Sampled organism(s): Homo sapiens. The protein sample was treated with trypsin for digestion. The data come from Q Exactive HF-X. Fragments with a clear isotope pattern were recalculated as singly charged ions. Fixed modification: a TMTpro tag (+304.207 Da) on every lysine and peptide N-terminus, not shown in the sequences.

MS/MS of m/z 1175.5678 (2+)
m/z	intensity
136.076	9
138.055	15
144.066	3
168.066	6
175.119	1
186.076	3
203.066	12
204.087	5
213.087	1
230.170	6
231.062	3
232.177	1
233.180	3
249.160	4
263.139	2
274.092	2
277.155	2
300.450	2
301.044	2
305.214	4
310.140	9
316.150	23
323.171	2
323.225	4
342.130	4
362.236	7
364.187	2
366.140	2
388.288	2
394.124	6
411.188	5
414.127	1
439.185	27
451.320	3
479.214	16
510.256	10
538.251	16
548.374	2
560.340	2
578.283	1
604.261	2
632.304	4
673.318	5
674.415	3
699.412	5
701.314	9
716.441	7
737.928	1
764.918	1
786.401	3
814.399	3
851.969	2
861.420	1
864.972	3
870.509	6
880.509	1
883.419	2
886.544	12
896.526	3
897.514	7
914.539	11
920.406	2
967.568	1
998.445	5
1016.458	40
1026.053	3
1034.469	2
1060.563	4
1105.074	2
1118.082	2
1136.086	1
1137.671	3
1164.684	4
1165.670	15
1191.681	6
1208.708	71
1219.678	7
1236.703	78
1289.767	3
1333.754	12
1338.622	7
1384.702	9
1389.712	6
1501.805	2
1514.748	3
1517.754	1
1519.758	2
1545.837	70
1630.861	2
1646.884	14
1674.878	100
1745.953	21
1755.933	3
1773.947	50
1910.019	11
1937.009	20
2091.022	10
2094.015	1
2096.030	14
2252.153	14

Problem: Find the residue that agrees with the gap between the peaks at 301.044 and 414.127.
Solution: Taking the difference yields 113.083, in agreement with leucine or isoleucine (L/I), residue mass 113.084.

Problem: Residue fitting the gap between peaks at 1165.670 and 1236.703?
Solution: The spacing comes out at 71.033. That corresponds to alanine (A), residue mass 71.037.

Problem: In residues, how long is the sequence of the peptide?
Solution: The peptide is 19 residues long.

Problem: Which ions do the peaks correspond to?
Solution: 301.044 [y2], 414.127 [y3], 362.236 [b1], 560.340 [b3], 716.441 [b4], 914.539 [b6], 1165.670 [b9], 1236.703 [b10], 1333.754 [b11], 1545.837 [b13], 1674.878 [b14], 1773.947 [b15], 1937.009 [b16], 203.066 [y2-H3PO4], 316.150 [y3-H3PO4], 479.214 [y4-H3PO4], 578.283 [y5-H3PO4], 1016.458 [y9-H3PO4], 1338.622 [y13-H3PO4], 699.412 [b4-NH3], 896.526 [b6-H2O], 897.514 [b6-NH3], 1219.678 [b10-NH3], 1755.933 [b15-H2O], 886.544 [a6], 1137.671 [a9], 1208.708 [a10], 1646.884 [a14], 1745.953 [a15], 213.087 [int. PD], 249.160 [int. YL-CO], 263.139 [int. VY], 277.155 [int. YL], 310.140 [int. PPD], 323.171 [int. PPGA], 342.130 [int. PDE], 439.185 [int. PPDE], 538.251 [int. PPDEV], 604.261 [int. PDEVY], 701.314 [int. PPDEVY], 136.076 [immonium Y], 305.214 [whole tag]

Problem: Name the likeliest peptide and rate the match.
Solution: GPTRPTPPGAPPDEVYLS[Phospho]D
How sure: confident, 99%

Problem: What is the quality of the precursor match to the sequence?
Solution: Referenced to the computed m/z of 1175.5680, the error is -0.2 ppm.